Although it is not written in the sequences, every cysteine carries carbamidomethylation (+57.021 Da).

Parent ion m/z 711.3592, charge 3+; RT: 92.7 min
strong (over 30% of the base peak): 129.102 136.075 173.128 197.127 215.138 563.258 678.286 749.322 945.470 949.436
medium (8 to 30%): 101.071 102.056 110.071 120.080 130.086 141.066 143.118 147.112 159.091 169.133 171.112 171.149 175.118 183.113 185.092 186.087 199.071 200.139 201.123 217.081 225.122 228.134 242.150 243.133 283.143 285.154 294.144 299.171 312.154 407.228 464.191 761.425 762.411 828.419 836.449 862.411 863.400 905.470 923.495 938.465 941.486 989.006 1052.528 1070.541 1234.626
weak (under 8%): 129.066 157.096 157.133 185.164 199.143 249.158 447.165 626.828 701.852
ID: ELSATRPVSEISLADVCER, 99%
Mods: only the fixed ones; Elemental formula: C88H150N26O33S; Monoisotopic mass: 2131.0579 Da; Matched intensity: 58%; Bond coverage: 9 of 18; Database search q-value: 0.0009; Neutral mass: 2131.056 Da; Order not shown by the fragments: E1-L2, S3-E10, C17-E18
Explained peaks: a1+ (102.056), internal PV-CO (169.133), internal LS-CO (173.128), y1+ (175.118), internal LS-H2O (183.113), internal PV (197.127), internal SE-H2O (199.071), internal LS (201.123), a2+ (215.138), internal SE (217.081), b2-H2O+ (225.122), b2+ (243.133), b3-H2O+ (312.154), y3-NH3+ (447.165), y3+ (464.191), y4+ (563.258), b12-H2O++ (626.828), y5+ (678.286), y6+ (749.322), y7+ (862.411), b9-H2O+ (923.495), y17++ (945.470), y8+ (949.436), b10-H2O+ (1052.528), b10+ (1070.541)

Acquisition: Proteolytic enzyme: trypsin. These are HCD spectra acquired on Q Exactive.